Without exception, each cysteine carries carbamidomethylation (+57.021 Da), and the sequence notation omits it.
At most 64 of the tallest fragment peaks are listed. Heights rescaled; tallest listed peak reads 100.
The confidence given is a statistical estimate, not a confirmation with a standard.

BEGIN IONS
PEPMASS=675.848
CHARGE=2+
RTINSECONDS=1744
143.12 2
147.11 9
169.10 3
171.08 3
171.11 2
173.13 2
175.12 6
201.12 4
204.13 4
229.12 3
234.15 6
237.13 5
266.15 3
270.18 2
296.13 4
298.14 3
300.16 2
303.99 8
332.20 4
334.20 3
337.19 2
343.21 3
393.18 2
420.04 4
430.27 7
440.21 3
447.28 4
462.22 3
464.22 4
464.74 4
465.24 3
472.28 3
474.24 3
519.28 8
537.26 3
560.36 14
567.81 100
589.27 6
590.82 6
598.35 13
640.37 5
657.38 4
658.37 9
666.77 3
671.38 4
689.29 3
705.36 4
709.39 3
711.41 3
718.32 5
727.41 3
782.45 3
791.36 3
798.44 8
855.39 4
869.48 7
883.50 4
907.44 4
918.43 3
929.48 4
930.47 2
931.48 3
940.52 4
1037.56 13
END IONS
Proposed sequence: ESPPAAAEPAPVSK - secure, 99%
Intensity explained: 54% | Cleavages seen: 10 of 13 | Source protein: p21-activated protein kinase-interacting protein 1 (PAK1IP1, Q5EA99) | Precursor neutral mass: 1349.681 Da | Stretches of unproven order: E1-S2, P9-A10, P11-V12
Peak labels:
567.81,y12++
1037.56,y11
598.35,y6
147.11,y1
519.28,y11++
798.44,y8
869.48,y9
430.27,y4
234.15,y2
296.13,b3-H2O
464.22,b5-H2O
940.52,y10
266.15,internal-PPA
709.39,y7-H2O
169.10,internal-PA
537.26,internal-PPAAAE
298.14,internal-AEP
727.41,y7
440.21,internal-PAAAE
393.18,b4-H2O
337.19,internal-PPAA

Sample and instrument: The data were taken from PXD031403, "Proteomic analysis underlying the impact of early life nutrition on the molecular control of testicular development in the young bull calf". The sample was obtained from Bos taurus. Testis tissue homogenized, digested with PreOmics iST kit; label-free DDA on Q Exactive HF-X with M-Class UPLC, C18 column, 85 min gradient. Conditions of this sample: material: testes parenchyma. Digestion enzyme: trypsin. MS/MS fragmentation: HCD.